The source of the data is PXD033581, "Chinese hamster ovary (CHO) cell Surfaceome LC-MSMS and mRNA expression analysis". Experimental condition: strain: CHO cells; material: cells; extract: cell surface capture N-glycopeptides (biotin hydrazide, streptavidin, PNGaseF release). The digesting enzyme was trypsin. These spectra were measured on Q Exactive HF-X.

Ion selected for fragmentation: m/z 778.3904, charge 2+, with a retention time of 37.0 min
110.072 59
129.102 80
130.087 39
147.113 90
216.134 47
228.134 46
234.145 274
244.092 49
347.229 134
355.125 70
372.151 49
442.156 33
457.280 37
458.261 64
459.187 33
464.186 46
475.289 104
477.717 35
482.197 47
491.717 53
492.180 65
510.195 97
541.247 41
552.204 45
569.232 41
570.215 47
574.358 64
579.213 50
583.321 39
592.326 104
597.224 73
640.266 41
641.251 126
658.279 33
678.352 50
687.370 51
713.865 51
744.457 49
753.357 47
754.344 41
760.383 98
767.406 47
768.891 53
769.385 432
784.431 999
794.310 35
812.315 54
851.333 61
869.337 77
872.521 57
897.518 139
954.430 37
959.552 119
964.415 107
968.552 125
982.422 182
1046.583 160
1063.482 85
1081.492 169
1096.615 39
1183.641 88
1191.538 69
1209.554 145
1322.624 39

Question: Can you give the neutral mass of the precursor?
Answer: From (m/z − 1.00728) × 2 we get 1554.766 Da.

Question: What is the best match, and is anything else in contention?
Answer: EAGN[+0.9840]HSSGAGLVQISK
Assignment confidence: 95%
Next best: none in contention

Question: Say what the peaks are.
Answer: 110.072: immonium H | 129.102: y1-H2O | 130.087: y1-NH3 | 147.113: y1 | 216.134: y2-H2O | 228.134: internal VQ | 234.145: y2 | 244.092: internal AGN[+0.9840] | 347.229: y3 | 355.125: b4-H2O | 457.280: y4-H2O | 458.261: y4-NH3 | 475.289: y4 | 482.197: a5 | 491.717: b11++ | 492.180: b5-H2O | 510.195: b5 | 541.247: b12++ | 569.232: a6 | 574.358: y5 | 579.213: b6-H2O | 583.321: y12-H2O++ | 592.326: y12++ | 597.224: b6 | 678.352: y14++ | 713.865: y15++ | 744.457: y7 | 769.385: precursor-H2O++ | 794.310: b9-H2O | 812.315: b9 | 851.333: b10-H2O | 869.337: b10 | 872.521: y9 | 954.430: a11 | 959.552: y10 | 964.415: b11-H2O | 982.422: b11 | 1046.583: y11 | 1063.482: b12-H2O | 1081.492: b12 | 1183.641: y12 | 1191.538: b13-H2O | 1209.554: b13 | 1322.624: b14